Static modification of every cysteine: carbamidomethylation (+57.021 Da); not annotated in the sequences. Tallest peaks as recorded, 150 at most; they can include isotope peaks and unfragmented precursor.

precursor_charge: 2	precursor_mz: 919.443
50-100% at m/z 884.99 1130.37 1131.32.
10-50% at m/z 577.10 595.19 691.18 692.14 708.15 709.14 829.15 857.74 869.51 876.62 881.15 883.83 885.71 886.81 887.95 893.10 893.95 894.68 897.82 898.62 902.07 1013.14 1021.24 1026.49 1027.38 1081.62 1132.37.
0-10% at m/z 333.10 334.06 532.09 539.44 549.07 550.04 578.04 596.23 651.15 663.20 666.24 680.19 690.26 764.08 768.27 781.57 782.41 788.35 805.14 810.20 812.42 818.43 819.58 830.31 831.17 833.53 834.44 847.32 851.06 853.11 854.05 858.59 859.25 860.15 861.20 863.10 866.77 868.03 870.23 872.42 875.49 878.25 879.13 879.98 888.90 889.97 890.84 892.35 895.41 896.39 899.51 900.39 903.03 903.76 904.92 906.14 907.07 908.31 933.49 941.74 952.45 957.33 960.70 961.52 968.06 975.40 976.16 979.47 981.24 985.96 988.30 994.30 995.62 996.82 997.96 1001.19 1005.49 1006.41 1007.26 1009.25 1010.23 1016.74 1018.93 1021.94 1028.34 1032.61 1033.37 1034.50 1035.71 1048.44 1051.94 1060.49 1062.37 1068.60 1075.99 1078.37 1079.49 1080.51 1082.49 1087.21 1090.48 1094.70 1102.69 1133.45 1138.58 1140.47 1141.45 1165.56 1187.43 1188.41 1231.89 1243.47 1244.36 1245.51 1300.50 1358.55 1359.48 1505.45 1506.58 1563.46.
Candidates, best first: no peptide assigned
Measured neutral mass: 1836.871 Da

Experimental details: Recorded for this sample: material: liver. Digestion of the proteins employed trypsin. Fragmentation type: CID. Fragment tolerance: 0.5 m/z.